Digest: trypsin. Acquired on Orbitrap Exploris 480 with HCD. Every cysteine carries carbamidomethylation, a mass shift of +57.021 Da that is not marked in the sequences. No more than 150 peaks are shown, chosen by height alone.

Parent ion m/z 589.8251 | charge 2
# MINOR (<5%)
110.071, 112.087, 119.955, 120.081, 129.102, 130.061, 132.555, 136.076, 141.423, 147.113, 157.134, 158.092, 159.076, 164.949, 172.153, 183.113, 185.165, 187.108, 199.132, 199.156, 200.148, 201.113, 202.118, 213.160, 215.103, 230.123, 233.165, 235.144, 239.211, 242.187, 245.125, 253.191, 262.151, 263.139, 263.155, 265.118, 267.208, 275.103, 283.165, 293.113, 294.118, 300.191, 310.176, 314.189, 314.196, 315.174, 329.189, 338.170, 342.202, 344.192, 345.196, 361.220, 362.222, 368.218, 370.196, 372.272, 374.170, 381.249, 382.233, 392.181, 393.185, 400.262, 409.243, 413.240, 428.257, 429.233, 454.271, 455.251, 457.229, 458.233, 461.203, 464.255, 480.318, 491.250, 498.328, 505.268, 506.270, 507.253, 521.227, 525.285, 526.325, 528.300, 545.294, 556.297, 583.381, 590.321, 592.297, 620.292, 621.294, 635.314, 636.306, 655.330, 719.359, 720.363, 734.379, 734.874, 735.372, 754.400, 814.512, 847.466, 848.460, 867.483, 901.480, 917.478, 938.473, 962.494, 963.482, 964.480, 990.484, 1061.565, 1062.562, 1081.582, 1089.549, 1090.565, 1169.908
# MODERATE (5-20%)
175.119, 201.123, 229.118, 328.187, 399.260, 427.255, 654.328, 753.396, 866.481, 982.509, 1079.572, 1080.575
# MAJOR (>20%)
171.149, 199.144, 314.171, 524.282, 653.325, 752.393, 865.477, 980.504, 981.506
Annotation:
* 175.119 = y1 +R
* 262.151 = y2 +S
* 361.220 = y3 +V
* 524.282 = y4 +Y
* 653.325 = y5 +E
* 752.393 = y6 +V
* 865.477 = y7 +L
* 980.504 = y8 +D
* 1079.572 = y9 +V
* 199.144 = b2 +VV
* 314.171 = b3 +D
* 427.255 = b4 +L
* 526.325 = b5 +V
* 158.092 = y1-NH3
* 245.125 = y2-NH3
* 344.192 = y3-NH3
* 506.270 = y4-H2O
* 507.253 = y4-NH3
* 635.314 = y5-H2O
* 734.379 = y6-H2O
* 735.372 = y6-NH3
* 847.466 = y7-H2O
* 962.494 = y8-H2O
* 963.482 = y8-NH3
* 1061.565 = y9-H2O
* 409.243 = b4-H2O
* 171.149 = a2
* 399.260 = a4
* 498.328 = a5
* 185.165 = internal LV-CO
* 187.108 = internal VS
* 201.123 = internal DL-CO
* 213.160 = internal LV
* 215.103 = internal VD
* 229.118 = internal DL
* 235.144 = internal YV-CO
* 263.139 = internal YV
* 265.118 = internal EY-CO
* 275.103 = internal EY-H2O
* 293.113 = internal EY
* 328.187 = internal VDL
* 342.202 = internal LVE
* 374.170 = internal VEY-H2O
* 392.181 = internal VEY
* 457.229 = internal DLVE
* 491.250 = internal VEYV
* 505.268 = internal LVEY
* 112.087 = immonium R-NH3
* 136.076 = immonium Y
* 172.153 = a2 iso1
* 200.148 = b2 iso1
* 230.123 = internal DL iso1
* 263.155 = y2 iso1
* 294.118 = internal EY iso1
* 315.174 = b3 iso1
* 329.189 = internal VDL iso1
* 345.196 = y3-NH3 iso1
* 362.222 = y3 iso1
* 393.185 = internal VEY iso1
* 400.262 = a4 iso1
* 428.257 = b4 iso1
* 458.233 = internal DLVE iso1
* 525.285 = y4 iso1
* 654.328 = y5 iso1
* 655.330 = y5 iso2
* 753.396 = y6 iso1
* 754.400 = y6 iso2
* 866.481 = y7 iso1
* 867.483 = y7 iso2
* 964.480 = y8-NH3 iso1
* 981.506 = y8 iso1
* 982.509 = y8 iso2
* 1062.562 = y9-H2O iso1
* 1080.575 = y9 iso1
* 1081.582 = y9 iso2
Suggested sequence: VVDLVEYVSR
Certainty: 99%
Calculated monoisotopic mass: 1177.6343 Da
Precursor error: +1.2 ppm
Intensity explained: 94%
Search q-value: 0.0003
Measured neutral mass: 1177.636 Da